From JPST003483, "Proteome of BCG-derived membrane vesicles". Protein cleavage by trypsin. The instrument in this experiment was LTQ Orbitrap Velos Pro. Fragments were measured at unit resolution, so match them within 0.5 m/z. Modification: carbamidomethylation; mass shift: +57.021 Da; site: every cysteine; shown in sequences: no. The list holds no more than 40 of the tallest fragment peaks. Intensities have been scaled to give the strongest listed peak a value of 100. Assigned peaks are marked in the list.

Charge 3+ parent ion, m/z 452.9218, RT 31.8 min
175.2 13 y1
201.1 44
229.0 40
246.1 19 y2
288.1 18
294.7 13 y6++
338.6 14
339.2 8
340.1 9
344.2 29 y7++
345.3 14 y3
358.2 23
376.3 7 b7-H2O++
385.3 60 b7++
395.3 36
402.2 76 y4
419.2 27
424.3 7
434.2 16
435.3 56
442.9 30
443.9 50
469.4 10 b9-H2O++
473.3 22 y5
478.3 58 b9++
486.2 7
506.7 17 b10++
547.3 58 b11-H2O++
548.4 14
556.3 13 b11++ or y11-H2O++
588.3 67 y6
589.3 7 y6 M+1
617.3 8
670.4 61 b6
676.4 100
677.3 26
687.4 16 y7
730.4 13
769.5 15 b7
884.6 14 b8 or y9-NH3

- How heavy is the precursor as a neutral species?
  1355.744 Da [(m/z − 1.00728) × 3].

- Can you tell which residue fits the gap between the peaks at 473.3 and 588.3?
  Taking the difference yields 115.0, in agreement with aspartate (D), residue mass 115.0.

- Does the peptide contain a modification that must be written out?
  No modifications to list.

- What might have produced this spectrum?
  QVLDTLVDAGVAR
Confidence in the match: very high
Other candidates: none

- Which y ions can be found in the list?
  y1, y2, y3, y4, y5, y6 and y7.